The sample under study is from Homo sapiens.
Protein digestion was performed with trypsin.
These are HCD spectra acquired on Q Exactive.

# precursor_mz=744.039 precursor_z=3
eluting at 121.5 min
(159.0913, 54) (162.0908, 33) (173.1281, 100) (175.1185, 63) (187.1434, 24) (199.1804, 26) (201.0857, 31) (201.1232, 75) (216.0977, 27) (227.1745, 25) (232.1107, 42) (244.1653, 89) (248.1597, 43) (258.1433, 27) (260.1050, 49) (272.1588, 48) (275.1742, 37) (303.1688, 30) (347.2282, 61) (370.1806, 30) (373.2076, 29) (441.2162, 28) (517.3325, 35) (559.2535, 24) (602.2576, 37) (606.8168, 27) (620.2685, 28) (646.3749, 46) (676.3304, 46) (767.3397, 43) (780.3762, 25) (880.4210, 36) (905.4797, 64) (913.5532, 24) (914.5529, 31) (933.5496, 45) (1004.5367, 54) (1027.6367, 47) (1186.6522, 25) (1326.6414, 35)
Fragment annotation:
  248.1597 y2
  347.2282 y3
  517.3325 y5
  646.3749 y6
  905.4797 y8
  1004.5367 y9
  272.1588 b2
  373.2076 b3
  620.2685 b5
  767.3397 b6
  880.4210 b7
  602.2576 b5-H2O
  244.1653 a2
Leading candidate: (+57.02)-TLTSC(+57.02)FLSC(+57.02)VVC(+57.02)VEGIVTK (confidence 0.70)
Observed mass: 2229.095 Da